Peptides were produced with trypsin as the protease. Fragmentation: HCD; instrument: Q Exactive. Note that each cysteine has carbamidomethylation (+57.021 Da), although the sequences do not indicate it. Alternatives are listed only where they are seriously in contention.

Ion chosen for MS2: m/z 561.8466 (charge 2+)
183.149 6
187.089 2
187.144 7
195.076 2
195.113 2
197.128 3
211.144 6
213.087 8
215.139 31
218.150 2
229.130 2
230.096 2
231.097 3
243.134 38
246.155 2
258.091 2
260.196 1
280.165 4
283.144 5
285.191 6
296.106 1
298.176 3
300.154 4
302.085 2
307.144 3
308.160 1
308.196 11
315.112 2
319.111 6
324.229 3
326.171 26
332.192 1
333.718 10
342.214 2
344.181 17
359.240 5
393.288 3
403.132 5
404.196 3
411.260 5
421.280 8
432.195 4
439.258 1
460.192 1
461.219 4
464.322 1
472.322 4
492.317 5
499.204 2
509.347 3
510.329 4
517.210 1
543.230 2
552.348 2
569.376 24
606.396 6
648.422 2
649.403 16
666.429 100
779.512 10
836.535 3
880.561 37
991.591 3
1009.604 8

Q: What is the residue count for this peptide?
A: 10 residues.

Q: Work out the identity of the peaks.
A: 246.16 -> y(2); 359.24 -> y(3); 472.32 -> y(4); 569.38 -> y(5); 285.19 -> y(5)²⁺; 666.43 -> y(6); 333.72 -> y(6)²⁺; 779.51 -> y(7); 880.56 -> y(8); 1009.60 -> y(9); 243.13 -> b(2); 344.18 -> b(3); 229.13 -> y(2)-NH3; 342.21 -> y(3)-NH3; 552.35 -> y(5)-NH3; 649.40 -> y(6)-NH3; 991.59 -> y(9)-H2O; 326.17 -> b(3)-H2O; 439.26 -> b(4)-H2O; 215.14 -> a(2); 183.15 -> internal LP-CO; 195.11 -> internal PP; 211.14 -> internal LP; 213.09 -> internal ET-H2O; 231.10 -> internal ET; 308.20 -> internal LPP; 324.23 -> internal PII; 421.28 -> internal LPPI; 492.32 -> internal PPIIA

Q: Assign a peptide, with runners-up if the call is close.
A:
1. IETLPPIIAR - 99%